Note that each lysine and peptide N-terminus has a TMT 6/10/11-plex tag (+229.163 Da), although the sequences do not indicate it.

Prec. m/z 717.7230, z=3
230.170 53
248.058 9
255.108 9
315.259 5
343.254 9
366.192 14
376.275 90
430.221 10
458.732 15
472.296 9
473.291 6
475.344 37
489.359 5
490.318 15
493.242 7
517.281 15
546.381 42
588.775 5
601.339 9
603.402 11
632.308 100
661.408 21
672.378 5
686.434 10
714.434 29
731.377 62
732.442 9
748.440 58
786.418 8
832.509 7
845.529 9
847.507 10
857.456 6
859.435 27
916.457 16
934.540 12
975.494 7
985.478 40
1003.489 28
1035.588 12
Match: TADDVQGSITSVSDAVK
Certainty: 99%
Molecular formula: C85[13C]8H157N21[15N]2O34
Theoretical neutral mass: 2150.1472 Da
Mass error: -0.0 ppm
Share of listed intensity explained: 74%
From protein: Conserved oligomeric Golgi complex subunit 4 (Cog4, Q95TN4)
Measured neutral mass: 2150.147 Da
Order not fixed by the main ion series: T1-D3
Peak annotations: 230.170 intact tag, 376.275 y1, 475.344 y2, 517.281 b3, 546.381 y3, 632.308 b4, 661.408 y4, 731.377 b5, 748.440 y5, 847.507 y6, 859.435 b6, 916.457 b7, 934.540 y7, 975.494 a8, 985.478 b8-H2O, 1003.489 b8, 1035.588 y8

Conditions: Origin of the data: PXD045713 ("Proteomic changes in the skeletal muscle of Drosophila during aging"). Taxon: Drosophila melanogaster. Recorded for this sample: run type: fraction series; strain: w1118; material: thorax (skeletal muscle), male; mixed conditions: age 1 week and 8 weeks; fraction: 10. Protein cleavage by trypsin. The instrument in this experiment was Orbitrap Fusion; ions were fragmented by HCD.